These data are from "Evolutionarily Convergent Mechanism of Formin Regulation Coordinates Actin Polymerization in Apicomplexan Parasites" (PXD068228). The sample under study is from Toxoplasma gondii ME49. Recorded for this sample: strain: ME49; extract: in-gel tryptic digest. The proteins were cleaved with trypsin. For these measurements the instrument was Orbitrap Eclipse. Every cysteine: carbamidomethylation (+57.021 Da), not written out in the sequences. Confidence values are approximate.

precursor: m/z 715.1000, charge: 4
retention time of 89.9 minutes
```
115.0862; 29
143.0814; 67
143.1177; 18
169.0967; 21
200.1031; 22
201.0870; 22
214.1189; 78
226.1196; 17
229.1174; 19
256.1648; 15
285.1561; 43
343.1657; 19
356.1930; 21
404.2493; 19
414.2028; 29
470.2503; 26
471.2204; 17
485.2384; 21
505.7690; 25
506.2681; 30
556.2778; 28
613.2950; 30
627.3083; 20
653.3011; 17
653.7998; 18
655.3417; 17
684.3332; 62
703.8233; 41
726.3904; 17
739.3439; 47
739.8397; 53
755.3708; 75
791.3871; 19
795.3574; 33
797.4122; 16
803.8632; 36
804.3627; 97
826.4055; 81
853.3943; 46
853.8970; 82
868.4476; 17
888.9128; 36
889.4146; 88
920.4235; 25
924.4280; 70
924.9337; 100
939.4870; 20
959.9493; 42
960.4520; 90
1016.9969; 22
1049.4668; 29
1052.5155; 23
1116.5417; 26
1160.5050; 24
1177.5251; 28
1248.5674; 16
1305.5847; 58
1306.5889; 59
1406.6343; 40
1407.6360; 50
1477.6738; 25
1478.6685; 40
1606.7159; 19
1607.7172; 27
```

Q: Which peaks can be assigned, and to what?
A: 404.2493 y3, 791.3871 y6, 920.4235 y7, 1049.4668 y8, 1177.5251 y9, 1248.5674 y10, 1305.5847 y11, 653.3011 y11 2+, 1406.6343 y12, 703.8233 y12 2+, 1477.6738 y13, 739.3439 y13 2+, 1606.7159 y14, 803.8632 y14 2+, 853.3943 y15 2+, 888.9128 y16 2+, 924.4280 y17 2+, 959.9493 y18 2+, 143.0814 b2, 214.1189 b3, 285.1561 b4, 356.1930 b5, 485.2384 b6, 556.2778 b7, 627.3083 b8, 684.3332 b9, 755.3708 b10, 826.4055 b11, 939.4870 b12, 1160.5050 y9-NH3, 795.3574 y14-NH3 2+, 115.0862 a2, 200.1031 internal AQ, 201.0870 internal AE, 229.1174 internal VE, 256.1648 internal AAL, 653.7998 y11 2+ M+1, 739.8397 y13 2+ M+1, 853.8970 y15 2+ M+1, 924.9337 y17 2+ M+1, 960.4520 y18 2+ M+1, 1306.5889 y11 M+1, 1407.6360 y12 M+1, 1478.6685 y13 M+1, 1607.7172 y14 M+1

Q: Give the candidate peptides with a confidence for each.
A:
* AAAAAEAAGAALAAAVEATGAQEEEEEKEK: high